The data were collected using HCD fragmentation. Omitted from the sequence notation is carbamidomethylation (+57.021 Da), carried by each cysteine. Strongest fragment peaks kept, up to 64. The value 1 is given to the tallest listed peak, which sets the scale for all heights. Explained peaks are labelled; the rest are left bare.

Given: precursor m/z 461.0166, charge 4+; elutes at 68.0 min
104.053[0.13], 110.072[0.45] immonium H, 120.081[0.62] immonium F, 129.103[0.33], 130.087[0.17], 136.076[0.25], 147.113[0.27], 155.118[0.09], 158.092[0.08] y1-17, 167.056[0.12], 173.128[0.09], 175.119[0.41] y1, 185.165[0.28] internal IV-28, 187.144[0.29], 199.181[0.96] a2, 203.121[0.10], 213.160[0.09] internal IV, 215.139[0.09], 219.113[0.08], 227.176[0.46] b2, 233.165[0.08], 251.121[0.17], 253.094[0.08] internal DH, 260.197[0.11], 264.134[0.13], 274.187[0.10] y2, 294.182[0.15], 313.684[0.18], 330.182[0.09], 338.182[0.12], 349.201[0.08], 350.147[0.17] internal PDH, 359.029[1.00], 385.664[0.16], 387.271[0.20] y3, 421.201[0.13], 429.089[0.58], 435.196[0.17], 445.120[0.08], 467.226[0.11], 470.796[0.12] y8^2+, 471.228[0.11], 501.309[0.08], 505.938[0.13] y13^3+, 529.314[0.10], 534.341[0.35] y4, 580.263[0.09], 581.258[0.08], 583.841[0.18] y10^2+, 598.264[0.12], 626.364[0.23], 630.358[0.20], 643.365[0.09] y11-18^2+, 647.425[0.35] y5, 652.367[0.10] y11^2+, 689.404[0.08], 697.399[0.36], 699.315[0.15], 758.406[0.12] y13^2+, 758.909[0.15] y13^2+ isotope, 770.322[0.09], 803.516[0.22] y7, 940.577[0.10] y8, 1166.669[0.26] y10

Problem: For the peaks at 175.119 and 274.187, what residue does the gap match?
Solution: A difference of 99.068 is observed; it matches valine (V), residue mass 99.068.

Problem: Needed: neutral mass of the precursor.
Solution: The neutral mass is 1840.037 Da, from (m/z − 1.00728) × 4.

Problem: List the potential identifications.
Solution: LIVPDHPEHGVLFLVR
Probability: 99%
Not ruled out: none

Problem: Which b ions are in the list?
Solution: b2.

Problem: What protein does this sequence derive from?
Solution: VPS35 endosomal protein-sorting factor-like (VPS35L, Q7Z3J2), residues 784 to 799.

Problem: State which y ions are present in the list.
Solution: y1, y2, y3, y4, y5, y7, y8, y10, y11 and y13.

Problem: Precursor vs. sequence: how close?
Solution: The deviation from the calculated m/z of 461.0163 is +0.7 ppm.